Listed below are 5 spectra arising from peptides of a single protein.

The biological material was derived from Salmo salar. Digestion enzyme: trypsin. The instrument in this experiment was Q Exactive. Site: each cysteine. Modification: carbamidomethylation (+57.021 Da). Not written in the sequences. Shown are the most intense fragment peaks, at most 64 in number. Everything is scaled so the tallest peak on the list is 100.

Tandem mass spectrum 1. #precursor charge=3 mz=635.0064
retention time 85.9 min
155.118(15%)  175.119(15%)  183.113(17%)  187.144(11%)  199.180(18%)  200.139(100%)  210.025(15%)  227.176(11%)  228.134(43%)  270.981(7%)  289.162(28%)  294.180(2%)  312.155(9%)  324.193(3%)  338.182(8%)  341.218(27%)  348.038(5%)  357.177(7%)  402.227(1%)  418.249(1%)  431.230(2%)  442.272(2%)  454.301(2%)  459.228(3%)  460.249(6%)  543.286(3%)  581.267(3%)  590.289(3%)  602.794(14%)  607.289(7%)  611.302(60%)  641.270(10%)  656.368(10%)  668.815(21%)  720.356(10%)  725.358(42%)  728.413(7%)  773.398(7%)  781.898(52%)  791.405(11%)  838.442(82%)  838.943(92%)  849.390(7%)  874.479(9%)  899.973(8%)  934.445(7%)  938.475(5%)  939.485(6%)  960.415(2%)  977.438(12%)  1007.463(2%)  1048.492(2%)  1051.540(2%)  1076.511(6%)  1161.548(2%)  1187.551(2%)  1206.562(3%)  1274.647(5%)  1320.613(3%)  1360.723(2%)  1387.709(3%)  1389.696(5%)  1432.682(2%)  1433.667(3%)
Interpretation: NILILDQVQERYENR
P(correct): 0.99
Fragment matches: 175.119 [y1]; 289.162 [y2]; 581.267 [y4]; 611.302 [y9++]; 668.815 [y10++]; 725.358 [y11++]; 781.898 [y12++]; 838.442 [y13++]; 228.134 [b2]; 341.218 [b3]; 454.301 [b4]; 849.390 [y6-NH3]; 977.438 [y7-NH3]; 1076.511 [y8-NH3]; 602.794 [y9-NH3++]; 1432.682 [y11-NH3]; 324.193 [b3-NH3]; 200.139 [a2]; 199.180 [internal IL-CO]; 227.176 [internal IL]; 357.177 [internal LDQ]; 838.943 [y13++ isotope]

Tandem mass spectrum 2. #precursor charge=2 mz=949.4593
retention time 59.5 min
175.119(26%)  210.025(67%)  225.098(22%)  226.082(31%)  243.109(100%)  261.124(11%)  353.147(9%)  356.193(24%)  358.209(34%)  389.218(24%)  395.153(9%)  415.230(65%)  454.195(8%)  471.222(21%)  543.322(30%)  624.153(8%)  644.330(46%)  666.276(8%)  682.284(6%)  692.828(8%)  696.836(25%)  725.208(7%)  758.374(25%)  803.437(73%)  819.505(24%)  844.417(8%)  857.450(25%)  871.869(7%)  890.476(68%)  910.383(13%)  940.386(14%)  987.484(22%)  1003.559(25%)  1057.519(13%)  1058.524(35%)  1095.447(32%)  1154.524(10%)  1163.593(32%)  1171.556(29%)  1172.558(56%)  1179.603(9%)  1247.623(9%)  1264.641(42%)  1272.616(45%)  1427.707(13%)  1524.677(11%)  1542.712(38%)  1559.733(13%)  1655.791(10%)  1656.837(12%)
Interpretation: NQIDYTCISPYKGPGGK
P(correct): 0.99
Fragment matches: 358.209 [y4]; 415.230 [y5]; 543.322 [y6]; 803.437 [y8]; 890.476 [y9]; 1003.559 [y10]; 1163.593 [y11]; 1264.641 [y12]; 1427.707 [y13]; 1542.712 [y14]; 1655.791 [y15]; 243.109 [b2]; 356.193 [b3]; 471.222 [b4]; 1247.623 [y12-NH3]; 225.098 [b2-H2O]; 226.082 [b2-NH3]; 454.195 [b4-NH3]; 261.124 [internal PY]; 389.218 [internal PYK]

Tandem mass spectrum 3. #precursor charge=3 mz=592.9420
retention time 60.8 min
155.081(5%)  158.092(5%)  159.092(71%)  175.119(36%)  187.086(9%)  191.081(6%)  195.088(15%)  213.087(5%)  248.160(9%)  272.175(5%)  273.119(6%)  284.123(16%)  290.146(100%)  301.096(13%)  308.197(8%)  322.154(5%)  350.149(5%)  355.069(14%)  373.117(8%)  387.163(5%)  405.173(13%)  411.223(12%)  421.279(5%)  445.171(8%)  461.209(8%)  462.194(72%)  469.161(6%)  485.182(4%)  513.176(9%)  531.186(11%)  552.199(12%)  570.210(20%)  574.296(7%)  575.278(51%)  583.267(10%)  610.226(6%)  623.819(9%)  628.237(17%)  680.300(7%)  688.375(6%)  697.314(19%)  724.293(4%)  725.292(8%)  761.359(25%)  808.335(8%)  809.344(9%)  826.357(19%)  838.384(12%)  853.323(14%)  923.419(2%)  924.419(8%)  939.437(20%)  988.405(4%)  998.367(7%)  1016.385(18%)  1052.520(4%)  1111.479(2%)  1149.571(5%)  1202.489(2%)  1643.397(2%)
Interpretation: ASCPDPPIIENGDYTK
P(correct): 0.99
Fragment matches: 248.160 [y2]; 411.223 [y3]; 583.267 [y5]; 697.314 [y6]; 826.357 [y7]; 939.437 [y8]; 1052.520 [y9]; 1149.571 [y10]; 623.819 [y11++]; 531.186 [b5]; 628.237 [b6]; 725.292 [b7]; 838.384 [b8]; 405.173 [y7-NH3++]; 301.096 [b3-H2O]; 513.176 [b5-H2O]; 610.226 [b6-H2O]; 308.197 [internal PPI]; 373.117 [internal CPD]; 421.279 [internal PPII]

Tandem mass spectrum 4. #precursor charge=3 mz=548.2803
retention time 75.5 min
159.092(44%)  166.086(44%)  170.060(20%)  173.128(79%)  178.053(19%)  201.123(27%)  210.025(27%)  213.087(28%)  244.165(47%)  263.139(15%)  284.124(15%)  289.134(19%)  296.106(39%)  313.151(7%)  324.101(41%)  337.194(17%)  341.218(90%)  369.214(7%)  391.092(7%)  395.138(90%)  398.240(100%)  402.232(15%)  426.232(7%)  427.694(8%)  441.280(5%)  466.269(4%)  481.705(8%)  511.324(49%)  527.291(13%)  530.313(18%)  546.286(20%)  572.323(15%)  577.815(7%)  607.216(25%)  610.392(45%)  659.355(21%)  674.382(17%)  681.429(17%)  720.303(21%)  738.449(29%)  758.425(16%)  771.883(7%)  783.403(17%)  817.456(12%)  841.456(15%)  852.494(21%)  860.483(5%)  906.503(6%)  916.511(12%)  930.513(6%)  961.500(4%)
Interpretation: CYAPDIANGAVIGPPK
P(correct): 0.99
Fragment matches: 244.165 [y2]; 341.218 [y3]; 398.240 [y4]; 511.324 [y5]; 610.392 [y6]; 681.429 [y7]; 738.449 [y8]; 852.494 [y9]; 324.101 [b2]; 395.138 [b3]; 607.216 [b5]; 720.303 [b6]; 906.503 [y10-NH3]; 296.106 [a2]; 213.087 [internal PD]; 284.124 [internal APD]

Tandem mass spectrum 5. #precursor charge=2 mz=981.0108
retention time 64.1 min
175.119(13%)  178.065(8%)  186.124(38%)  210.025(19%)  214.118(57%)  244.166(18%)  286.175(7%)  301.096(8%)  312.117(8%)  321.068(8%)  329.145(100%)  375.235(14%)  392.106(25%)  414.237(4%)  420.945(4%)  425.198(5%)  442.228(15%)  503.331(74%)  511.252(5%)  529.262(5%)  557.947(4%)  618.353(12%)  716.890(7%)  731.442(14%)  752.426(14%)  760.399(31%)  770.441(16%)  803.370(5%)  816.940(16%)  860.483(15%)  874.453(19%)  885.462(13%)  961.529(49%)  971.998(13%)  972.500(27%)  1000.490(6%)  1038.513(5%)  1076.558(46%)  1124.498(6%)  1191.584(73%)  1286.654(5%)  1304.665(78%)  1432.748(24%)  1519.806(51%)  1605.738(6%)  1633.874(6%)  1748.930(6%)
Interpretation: NVDISKLDDTEIDKTVR
P(correct): 0.99
Fragment matches: 175.119 [y1]; 375.235 [y3]; 503.331 [y4]; 618.353 [y5]; 731.442 [y6]; 860.483 [y7]; 961.529 [y8]; 1076.558 [y9]; 1191.584 [y10]; 1304.665 [y11]; 1432.748 [y12]; 716.890 [y12++]; 1519.806 [y13]; 760.399 [y13++]; 816.940 [y14++]; 874.453 [y15++]; 214.118 [b2]; 329.145 [b3]; 442.228 [b4]; 529.262 [b5]; 770.441 [b7]; 885.462 [b8]; 1000.490 [b9]; 1286.654 [y11-H2O]; 312.117 [b3-NH3]; 425.198 [b4-NH3]; 511.252 [b5-H2O]; 752.426 [b7-H2O]; 186.124 [a2]; 414.237 [a4]; 971.998 [parent-H2O++]; 972.500 [parent-NH3++]

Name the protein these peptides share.
Complement factor H (LOC106595673, A0ABM3CBC1).

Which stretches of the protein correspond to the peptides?
NVDISKLDDTEIDKTVR (38-54), CYAPDIANGAVIGPPK (209-224), NILILDQVQERYENR (648-662), NQIDYTCISPYKGPGGK (663-679), ASCPDPPIIENGDYTK (695-710).

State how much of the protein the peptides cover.
81 of 825 residues (10%).